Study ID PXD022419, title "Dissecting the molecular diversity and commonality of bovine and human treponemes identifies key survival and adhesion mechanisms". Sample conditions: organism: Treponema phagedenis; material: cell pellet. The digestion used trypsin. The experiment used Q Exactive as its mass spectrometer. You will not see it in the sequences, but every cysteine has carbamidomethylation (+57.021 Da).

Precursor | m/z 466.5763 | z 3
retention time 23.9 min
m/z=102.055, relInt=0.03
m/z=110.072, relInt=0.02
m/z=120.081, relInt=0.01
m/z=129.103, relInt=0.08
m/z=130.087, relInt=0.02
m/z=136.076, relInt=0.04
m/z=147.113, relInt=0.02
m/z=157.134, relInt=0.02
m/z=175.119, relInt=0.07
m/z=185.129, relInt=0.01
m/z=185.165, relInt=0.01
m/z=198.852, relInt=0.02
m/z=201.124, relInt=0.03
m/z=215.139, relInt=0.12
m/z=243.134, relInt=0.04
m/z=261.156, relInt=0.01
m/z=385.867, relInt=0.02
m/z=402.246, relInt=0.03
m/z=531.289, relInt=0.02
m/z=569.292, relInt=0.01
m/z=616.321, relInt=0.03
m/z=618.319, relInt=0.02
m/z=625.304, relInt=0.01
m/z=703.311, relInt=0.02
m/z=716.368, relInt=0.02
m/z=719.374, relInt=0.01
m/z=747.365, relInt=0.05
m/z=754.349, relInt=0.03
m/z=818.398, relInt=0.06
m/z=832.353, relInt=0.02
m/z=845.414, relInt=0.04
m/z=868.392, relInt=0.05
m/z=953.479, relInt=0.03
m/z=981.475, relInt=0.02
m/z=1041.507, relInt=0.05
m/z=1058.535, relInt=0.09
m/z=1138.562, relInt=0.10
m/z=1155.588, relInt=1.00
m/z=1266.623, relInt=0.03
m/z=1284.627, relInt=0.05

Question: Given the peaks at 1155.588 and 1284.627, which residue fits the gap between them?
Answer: For a gap of 129.039, the match is glutamate (E), with residue mass 129.043.

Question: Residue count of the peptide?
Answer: Peptide length = 12 residues.

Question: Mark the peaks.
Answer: y1 (175.119), y3 (402.246), y4 (531.289), y6 (716.368), y7 (845.414), y9 (1058.535), y10 (1155.588), y10^3 (385.867), y11 (1284.627), b2 (243.134), y9-NH3 (1041.507), y10-NH3 (1138.562), y10-H2O^2 (569.292), y11-H2O (1266.623), a2 (215.139), PGRENA internal (625.304), immonium E (102.055)

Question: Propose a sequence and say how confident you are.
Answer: IEPGRENAENLR - confident, 99%